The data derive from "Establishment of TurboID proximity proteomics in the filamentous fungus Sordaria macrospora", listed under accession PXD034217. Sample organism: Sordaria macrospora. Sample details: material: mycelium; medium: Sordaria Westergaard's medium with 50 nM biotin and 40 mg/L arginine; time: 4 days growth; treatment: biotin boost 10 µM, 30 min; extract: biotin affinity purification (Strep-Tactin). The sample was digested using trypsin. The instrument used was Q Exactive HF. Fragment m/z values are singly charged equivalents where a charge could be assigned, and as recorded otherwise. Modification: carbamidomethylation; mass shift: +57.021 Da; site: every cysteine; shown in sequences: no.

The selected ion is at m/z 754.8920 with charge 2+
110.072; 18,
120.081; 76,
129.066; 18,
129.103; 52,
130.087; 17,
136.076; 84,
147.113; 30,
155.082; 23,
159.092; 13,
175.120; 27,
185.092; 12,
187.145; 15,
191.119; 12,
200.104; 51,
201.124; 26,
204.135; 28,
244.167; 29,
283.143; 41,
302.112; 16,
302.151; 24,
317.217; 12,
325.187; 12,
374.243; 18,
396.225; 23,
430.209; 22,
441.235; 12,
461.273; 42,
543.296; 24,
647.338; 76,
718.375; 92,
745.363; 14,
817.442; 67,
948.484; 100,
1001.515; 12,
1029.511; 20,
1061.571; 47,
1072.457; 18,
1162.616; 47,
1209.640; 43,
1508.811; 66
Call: GAAFTIMVAGESGLGK - secure
Calculated mass: 1507.7705 Da | Precursor error: -0.7 ppm | Matched intensity: 59% | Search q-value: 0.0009 | From protein: Septin-type G domain-containing protein (SMACR_02641, A0A8S9A615) | Observed mass: 1507.769 Da | Order not shown by the fragments: G1-A2, G10-E11
Annotated peaks:
ion	m/z
immonium F	120.081
b(2)	129.066
y(1)-H2O	129.103
y(1)-NH3	130.087
y(1)	147.113
b(3)	200.104
y(2)	204.135
y(3)	317.217
y(4)	374.243
b(5)-H2O	430.209
y(5)	461.273
b(6)-H2O	543.296
y(7)	647.338
y(8)	718.375
y(9)	817.442
y(10)	948.484
y(11)	1061.571
y(12)	1162.616